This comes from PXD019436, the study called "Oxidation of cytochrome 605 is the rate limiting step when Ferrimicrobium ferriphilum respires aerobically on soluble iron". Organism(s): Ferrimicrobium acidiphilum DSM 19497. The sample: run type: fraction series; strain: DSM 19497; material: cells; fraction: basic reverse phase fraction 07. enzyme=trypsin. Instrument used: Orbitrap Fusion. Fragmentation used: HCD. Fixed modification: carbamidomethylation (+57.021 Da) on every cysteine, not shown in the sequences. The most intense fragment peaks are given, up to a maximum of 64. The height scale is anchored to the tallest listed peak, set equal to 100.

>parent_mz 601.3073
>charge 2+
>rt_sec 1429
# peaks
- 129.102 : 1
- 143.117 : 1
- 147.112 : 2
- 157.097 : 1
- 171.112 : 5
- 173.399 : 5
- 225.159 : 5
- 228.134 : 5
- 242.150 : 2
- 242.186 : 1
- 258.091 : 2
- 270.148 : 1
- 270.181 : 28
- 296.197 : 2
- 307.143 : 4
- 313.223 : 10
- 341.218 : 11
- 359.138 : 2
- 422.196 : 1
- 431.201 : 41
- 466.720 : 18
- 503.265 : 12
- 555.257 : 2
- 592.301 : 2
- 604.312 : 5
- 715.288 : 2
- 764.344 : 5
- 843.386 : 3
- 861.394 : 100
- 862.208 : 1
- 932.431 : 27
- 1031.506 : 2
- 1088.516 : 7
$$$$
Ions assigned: y1 +K 147.112 | y2 +C 307.143 | y4 +PV 503.265 | y5 +T 604.312 | y6 +C 764.344 | y7 +P 861.394 | y7^2 431.201 | y8 +A 932.431 | y8^2 466.720 | y9 +V 1031.506 | y10 +G 1088.516 | b2 +LG 171.112 | b3 +V 270.181 | b4 +A 341.218 | y1-H2O 129.102 | y7-H2O 843.386 | y7-H2O^2 422.196 | a2 143.117 | a3 242.186 | a4 313.223 | precursor-H2O^2 592.301 | int. GV 157.097 | int. GVA 228.134 | int. PC 258.091 | int. PCT 359.138 | int. PCTPV 555.257 | int. PCTPVC 715.288
ID: LGVAPCTPVCK, probability 0.99
Modifications: only the fixed ones
Elemental formula: C51H88N14O15S2
Explained intensity: 95%
Bonds covered: 9 of 10
Source protein: Lipoprotein (FEAC_10140, A0A0D8FVK3)
Residues the ladder does not order: P8-V9